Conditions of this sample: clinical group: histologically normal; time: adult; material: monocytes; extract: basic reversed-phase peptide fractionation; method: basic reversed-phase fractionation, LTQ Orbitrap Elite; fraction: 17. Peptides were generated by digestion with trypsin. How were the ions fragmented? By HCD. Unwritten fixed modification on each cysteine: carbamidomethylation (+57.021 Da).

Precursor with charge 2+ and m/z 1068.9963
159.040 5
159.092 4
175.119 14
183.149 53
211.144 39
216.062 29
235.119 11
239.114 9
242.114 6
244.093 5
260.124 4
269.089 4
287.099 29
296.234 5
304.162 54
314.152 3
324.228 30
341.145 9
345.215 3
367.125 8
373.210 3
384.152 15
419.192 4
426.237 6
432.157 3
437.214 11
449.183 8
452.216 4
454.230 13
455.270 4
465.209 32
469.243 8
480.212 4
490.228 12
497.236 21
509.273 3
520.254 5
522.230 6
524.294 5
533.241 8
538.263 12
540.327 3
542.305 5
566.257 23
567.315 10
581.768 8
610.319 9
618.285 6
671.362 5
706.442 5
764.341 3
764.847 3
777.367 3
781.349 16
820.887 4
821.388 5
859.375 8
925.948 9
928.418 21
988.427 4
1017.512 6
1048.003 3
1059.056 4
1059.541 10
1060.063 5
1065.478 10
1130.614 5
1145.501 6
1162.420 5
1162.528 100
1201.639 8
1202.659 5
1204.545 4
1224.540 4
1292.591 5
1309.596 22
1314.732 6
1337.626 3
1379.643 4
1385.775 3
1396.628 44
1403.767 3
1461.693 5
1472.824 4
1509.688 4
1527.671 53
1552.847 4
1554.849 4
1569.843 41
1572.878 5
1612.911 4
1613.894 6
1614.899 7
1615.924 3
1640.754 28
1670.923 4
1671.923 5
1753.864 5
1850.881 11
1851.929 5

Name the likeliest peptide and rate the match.
1) [+43.0058]-N[+0.9840]GAPIIMSFPHFYQADER, probability 99%

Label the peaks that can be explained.
159.040: b1; 175.119: y1; 183.149: int PI-CO; 211.144: int PI; 216.062: b2; 235.119: int PH; 269.089: b3-H2O; 287.099: b3; 304.162: y2; 324.228: int PII; 367.125: b4-NH3; 384.152: b4; 419.192: y3; 455.270: int PIIM; 469.243: a5; 480.212: b5-NH3; 490.228: y4; 497.236: b5; 542.305: int PIIMS; 581.768: y9^2+; 610.319: b6; 618.285: y5; 764.341: y12^2+; 764.847: y12^2+ M+1; 781.349: y6; 820.887: y13^2+; 821.388: y13^2+ M+1; 925.948: y15^2+; 928.418: y7; 1065.478: y8; 1145.501: y9-NH3; 1162.528: y9; 1309.596: y10; 1396.628: y11; 1527.671: y12; 1640.754: y13; 1850.881: y15